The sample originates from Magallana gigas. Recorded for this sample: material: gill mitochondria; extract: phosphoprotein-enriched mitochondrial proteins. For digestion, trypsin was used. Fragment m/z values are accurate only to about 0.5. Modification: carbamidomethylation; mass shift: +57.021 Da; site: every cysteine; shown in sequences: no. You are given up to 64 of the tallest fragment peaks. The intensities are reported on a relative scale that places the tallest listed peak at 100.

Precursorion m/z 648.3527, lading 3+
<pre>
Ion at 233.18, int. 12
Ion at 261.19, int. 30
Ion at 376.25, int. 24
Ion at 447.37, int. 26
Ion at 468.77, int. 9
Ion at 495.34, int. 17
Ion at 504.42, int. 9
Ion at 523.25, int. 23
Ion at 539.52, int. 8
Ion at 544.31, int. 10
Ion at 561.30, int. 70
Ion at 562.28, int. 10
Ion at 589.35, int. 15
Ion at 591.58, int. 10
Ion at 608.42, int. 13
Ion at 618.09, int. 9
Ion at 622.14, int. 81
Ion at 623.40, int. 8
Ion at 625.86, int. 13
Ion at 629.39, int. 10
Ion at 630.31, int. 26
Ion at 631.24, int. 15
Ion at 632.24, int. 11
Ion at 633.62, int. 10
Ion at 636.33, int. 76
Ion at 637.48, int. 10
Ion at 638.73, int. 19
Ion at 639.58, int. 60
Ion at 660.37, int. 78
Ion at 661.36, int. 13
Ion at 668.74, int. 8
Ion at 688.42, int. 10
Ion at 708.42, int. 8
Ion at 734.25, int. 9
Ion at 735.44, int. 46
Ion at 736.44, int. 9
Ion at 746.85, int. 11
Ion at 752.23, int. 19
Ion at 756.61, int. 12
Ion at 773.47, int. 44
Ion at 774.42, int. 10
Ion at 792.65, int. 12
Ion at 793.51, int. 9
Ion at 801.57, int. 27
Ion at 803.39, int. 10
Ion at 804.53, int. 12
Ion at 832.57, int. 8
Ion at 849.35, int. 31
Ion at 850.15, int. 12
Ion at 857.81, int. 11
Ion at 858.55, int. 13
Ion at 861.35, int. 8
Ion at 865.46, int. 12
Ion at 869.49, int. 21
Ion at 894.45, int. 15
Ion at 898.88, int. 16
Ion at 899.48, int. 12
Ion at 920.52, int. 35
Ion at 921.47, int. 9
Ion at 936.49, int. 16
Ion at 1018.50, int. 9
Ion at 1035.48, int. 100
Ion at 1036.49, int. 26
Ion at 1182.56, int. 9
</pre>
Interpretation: LDLPPDTLAIDQEYIVK
Confidence: high
Alternative assignments: nothing close
Modifications: none | Elemental formula: C89H143N19O29 | Calculated monoisotopic mass: 1942.0299 Da | Backbone bonds with an ion: 8 of 16 | Precursor neutral mass: 1942.036 Da
Fragment assignments: 468.77: b9++; 504.42: y8++; 752.23: b7; 801.57: y14++; 849.35: b15++; 857.81: y15++; 865.46: b8; 894.45: y7; 898.88: b16++; 936.49: b9